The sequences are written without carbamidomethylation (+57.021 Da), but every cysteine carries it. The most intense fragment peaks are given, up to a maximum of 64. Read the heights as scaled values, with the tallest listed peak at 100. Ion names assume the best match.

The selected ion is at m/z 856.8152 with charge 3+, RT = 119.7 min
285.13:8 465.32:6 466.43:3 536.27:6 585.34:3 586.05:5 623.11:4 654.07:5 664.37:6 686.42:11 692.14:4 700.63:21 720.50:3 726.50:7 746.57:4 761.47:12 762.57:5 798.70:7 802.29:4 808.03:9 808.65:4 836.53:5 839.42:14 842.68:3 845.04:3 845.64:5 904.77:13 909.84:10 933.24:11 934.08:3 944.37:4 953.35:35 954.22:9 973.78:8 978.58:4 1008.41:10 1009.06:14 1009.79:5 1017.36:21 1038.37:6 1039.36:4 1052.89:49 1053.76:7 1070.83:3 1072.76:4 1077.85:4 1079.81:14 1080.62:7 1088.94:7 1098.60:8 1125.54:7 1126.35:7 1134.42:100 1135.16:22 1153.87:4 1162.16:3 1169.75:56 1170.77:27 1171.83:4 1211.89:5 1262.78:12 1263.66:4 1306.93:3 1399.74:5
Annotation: b2-NH3 285.13; b3 465.32; b4 536.27; y11++ 585.34; y12++ 654.07; b5 664.37; y6-H2O 686.42; b12++ 700.63; y14++ 746.57; y7 761.47; y7 isotope 762.57; b14++ 798.70; b16++ 904.77; y17++ 909.84; b17++ 933.24; y18++ 953.35; y9 973.78; b8 978.58; y19-H2O++ 1008.41; y19++ 1017.36; b19++ 1038.37; y20++ 1052.89; y10 1072.76; b20-H2O++ 1079.81; b20++ 1088.94; y21++ 1134.42; b21++ 1162.16; y11 1169.75; y11 isotope 1170.77; b22++ 1211.89; b11 1262.78; b11 isotope 1263.66; y12 1306.93; b12 1399.74
Call: [Delta:H(2)C(2)]-FKYAQSLNVNAHPVIVGPITFVK - 85%; something else - 15%
Theoretical neutral mass: 2567.4264 Da
Explained intensity: 73%
Bond coverage: 17 of 22
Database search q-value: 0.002
Neutral mass: 2567.424 Da

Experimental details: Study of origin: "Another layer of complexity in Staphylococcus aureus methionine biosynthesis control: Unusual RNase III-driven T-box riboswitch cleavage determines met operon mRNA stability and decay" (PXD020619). Sample species: Staphylococcus aureus subsp. aureus str. Newman. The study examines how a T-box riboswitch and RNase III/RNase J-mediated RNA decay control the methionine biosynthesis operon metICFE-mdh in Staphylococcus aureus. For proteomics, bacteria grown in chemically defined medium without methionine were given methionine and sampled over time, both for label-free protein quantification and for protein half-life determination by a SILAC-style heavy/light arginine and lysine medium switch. The digestion used trypsin. Dissociation method: CID. Fragments were measured at unit resolution, so match them within 0.5 m/z.